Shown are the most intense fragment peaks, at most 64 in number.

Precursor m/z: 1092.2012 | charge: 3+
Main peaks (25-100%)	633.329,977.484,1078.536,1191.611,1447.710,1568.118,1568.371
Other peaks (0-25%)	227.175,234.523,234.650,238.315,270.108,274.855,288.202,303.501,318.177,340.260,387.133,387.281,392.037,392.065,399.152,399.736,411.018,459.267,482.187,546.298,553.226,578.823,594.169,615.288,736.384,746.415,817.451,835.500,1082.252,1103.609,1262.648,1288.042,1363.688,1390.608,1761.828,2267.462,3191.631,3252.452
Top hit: LLILSGEC(+57.02)DVNEVAPDGETALTC(+57.02)AISSNAVR, 90%
Chemical formula: C136H228N38O51S2
Theoretical neutral mass: 3273.5857 Da
Share of listed intensity explained: 46%
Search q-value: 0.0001
Order taken from the database: L4-A14, P15-E18, N28-R31
Interpreted peaks:
459.267  y4
546.298  y5
633.329  y6
746.415  y7
817.451  y8
977.484  y9
1078.536  y10
1191.611  y11
1262.648  y12
1363.688  y13
1761.828  y17
227.175  b2
340.260  b3
270.108  int. PDG
399.152  int. PDGE

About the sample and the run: Organism(s): Schistosoma mansoni. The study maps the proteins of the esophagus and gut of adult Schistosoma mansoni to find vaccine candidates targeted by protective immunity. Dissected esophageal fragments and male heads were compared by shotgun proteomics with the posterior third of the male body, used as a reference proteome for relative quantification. Sample details: material: esophageal fragment; time: adult, 45 days after mouse infection. Protein digestion was performed with trypsin.